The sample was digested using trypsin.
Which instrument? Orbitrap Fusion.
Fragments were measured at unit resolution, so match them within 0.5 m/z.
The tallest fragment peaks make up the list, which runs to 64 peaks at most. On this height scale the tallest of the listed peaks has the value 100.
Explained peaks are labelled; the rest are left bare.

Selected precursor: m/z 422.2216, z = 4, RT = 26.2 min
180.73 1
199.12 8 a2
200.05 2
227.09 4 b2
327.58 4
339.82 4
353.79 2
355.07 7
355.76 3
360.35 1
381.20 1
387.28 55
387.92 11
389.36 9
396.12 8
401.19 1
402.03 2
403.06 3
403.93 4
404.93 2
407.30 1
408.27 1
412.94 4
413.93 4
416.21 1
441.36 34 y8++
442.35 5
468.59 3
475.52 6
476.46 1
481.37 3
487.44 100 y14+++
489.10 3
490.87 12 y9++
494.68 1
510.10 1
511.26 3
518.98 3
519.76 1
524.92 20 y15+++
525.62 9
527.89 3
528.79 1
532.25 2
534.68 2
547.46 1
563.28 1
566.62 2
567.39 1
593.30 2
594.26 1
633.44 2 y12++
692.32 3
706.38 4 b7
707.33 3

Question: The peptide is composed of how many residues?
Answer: Number of residues: 16.

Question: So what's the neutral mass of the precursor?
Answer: Take the m/z, subtract 1.00728, multiply what remains by 4, and you get 1684.857 Da.

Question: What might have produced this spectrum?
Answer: LIGHGDIVGDFSDGKR [very strong]

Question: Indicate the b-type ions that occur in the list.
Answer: b2 and b7.

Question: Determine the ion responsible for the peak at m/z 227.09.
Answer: The ion at m/z 227.09 is b2, corresponding to the first 2 residues (LI), charge 1+.